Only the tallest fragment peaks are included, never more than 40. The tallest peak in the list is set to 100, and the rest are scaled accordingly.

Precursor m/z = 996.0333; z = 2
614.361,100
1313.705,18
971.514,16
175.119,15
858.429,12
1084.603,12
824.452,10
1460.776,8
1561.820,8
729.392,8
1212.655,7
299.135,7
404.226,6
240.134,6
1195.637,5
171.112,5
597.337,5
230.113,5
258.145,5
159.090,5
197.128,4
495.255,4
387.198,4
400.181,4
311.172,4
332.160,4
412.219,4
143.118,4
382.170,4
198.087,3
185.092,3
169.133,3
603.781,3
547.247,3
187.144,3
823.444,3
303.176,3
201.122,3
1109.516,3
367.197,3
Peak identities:
- 143.118: a2
- 171.112: b2
- 175.119: y1
- 230.113: int TQ
- 240.134: b3-H2O
- 258.145: b3
- 303.176: y2
- 311.172: b4-H2O
- 387.198: y3-NH3
- 404.226: y3
- 412.219: b5-H2O
- 597.337: y5-NH3
- 614.361: y5
- 729.392: y6
- 858.429: y7
- 971.514: y8
- 1084.603: y9
- 1195.637: y10-NH3
- 1212.655: y10
- 1313.705: y11
- 1460.776: y12
- 1561.820: y13
Rank 1: IGSATTFTQLIEDPITQR
Reliability: 90%
Calculated mass: 1990.0371 Da
Precursor mass error: +7.5 ppm
Share of listed intensity explained: 78%
Cleavages seen: 14 of 17
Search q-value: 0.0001
Precursor neutral mass: 1990.052 Da
Residues whose order the peaks leave open: I1-G2, A4-T5, P14-I15

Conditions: Taxonomy: Escherichia coli. The peptides result from digestion with trypsin. Fragmentation by HCD; spectra measured on Q Exactive.